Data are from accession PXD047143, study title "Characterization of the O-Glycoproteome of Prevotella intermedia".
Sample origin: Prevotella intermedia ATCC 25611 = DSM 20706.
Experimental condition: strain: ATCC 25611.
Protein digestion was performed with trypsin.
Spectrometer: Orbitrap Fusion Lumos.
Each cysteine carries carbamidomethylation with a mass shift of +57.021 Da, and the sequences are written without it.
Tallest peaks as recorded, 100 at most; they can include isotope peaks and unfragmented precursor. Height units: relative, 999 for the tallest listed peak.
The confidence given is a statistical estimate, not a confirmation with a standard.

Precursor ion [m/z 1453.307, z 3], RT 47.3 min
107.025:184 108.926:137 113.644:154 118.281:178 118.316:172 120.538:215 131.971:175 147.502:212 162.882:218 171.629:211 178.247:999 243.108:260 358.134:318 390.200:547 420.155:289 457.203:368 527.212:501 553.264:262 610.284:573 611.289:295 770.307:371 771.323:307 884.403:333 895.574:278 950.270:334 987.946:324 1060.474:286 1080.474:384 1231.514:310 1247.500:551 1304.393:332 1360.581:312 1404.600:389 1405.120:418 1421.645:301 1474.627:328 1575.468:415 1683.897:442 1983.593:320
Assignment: VGANDSPTSQVDNDNKYWITQGQAM(+15.99)FNLSNM(+31.99)LCGYNEK [very low, 25%] / VGANDSPTSQVDNDNKYW(+15.99)ITQGQAMFNLSNM(+31.99)LCGYNEK [very low, 10%]
Localization is not certain.
Precursor neutral mass: 4356.899 Da
Ion assignments for the leading candidate: 243.108 (internal-GAN), 358.134 (internal-GAND), 390.200 (y3), 457.203 (b5), 527.212 (b6-NH3), 553.264 (y4), 610.284 (y5), 611.289 (y5 iso1), 770.307 (y6), 1247.500 (y10), 1360.581 (y11), 1474.627 (y12)